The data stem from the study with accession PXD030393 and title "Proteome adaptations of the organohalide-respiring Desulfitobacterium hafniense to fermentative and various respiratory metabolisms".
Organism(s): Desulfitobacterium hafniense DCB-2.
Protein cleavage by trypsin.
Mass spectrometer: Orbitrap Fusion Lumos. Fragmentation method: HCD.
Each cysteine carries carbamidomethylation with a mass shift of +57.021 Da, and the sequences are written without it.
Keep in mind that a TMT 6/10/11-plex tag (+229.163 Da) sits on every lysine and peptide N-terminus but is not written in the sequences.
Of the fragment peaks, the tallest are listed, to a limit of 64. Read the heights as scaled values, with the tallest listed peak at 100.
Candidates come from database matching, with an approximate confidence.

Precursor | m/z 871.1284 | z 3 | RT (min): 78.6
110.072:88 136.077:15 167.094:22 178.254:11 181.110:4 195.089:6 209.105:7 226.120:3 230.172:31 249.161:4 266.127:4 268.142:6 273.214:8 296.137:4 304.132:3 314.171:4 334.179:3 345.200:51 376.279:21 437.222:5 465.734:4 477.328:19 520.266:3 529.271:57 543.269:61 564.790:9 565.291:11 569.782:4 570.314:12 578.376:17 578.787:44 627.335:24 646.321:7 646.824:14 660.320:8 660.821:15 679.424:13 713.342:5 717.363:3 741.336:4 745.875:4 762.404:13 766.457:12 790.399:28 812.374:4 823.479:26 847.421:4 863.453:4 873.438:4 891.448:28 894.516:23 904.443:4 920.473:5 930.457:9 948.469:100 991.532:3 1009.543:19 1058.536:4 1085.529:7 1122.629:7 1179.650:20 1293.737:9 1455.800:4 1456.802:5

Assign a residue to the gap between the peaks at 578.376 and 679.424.
Delta = 101.048; match: threonine (T) (residue mass 101.048).

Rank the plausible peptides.
DPQGYTGHAYLGIDAGSTTTK
Conf.: 99%
Alternatives: none close

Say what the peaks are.
376.279: y1+, 477.328: y2+, 578.376: y3+, 679.424: y4+, 766.457: y5+, 823.479: y6+, 894.516: y7+, 1009.543: y8+, 1122.629: y9+, 1179.650: y10+, 1455.800: y12+, 345.200: b1+, 570.314: b3+, 627.335: b4+, 790.399: b5+, 891.448: b6+, 948.469: b7+, 1085.529: b8+, 543.269: b8++, 578.787: b9++, 660.320: b10++, 991.532: y8-H2O+, 873.438: b6-H2O+, 930.457: b7-H2O+, 569.782: b9-H2O++, 762.404: a5+, 863.453: a6+, 920.473: a7+, 167.094: internal GH-CO, 181.110: internal HA-CO, 195.089: internal GH, 209.105: internal HA, 226.120: internal PQ, 266.127: internal GHA, 296.137: internal TGH, 334.179: internal YLG, 110.072: imm(H), 136.077: imm(Y), 230.172: whole tag, 1456.802: y12+ isotope

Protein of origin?
CoA-substrate-specific enzyme activase (Dhaf_2933, B8FYN3), residues 312 to 332.